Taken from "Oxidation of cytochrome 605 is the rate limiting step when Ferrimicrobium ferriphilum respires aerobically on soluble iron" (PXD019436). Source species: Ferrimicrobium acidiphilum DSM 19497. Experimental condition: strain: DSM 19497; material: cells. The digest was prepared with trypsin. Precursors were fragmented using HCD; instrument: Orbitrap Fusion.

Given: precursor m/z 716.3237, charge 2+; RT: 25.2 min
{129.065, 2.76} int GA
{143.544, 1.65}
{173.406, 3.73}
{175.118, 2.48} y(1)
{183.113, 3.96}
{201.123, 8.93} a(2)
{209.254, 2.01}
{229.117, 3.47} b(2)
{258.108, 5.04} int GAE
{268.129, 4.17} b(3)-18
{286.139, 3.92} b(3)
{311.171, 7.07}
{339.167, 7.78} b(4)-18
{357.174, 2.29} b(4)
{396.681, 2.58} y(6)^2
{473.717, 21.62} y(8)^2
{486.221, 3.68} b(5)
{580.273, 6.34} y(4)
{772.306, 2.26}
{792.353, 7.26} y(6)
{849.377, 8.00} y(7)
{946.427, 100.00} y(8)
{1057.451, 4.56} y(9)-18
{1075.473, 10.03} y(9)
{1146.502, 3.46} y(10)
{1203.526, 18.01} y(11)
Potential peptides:
  EVGAEPGPDFEER (0.99)
Modifications: none | Formula: C61H90N16O24 | Monoisotopic mass: 1430.6314 Da | Mass error: +1.0 ppm | Matched intensity: 92% | Bonds covered: 8 of 12 | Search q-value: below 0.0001 | Source protein: Arginine biosynthesis bifunctional protein ArgJ (argJ, A0A0D8FSV9) | Specificity: one end was not made by the enzyme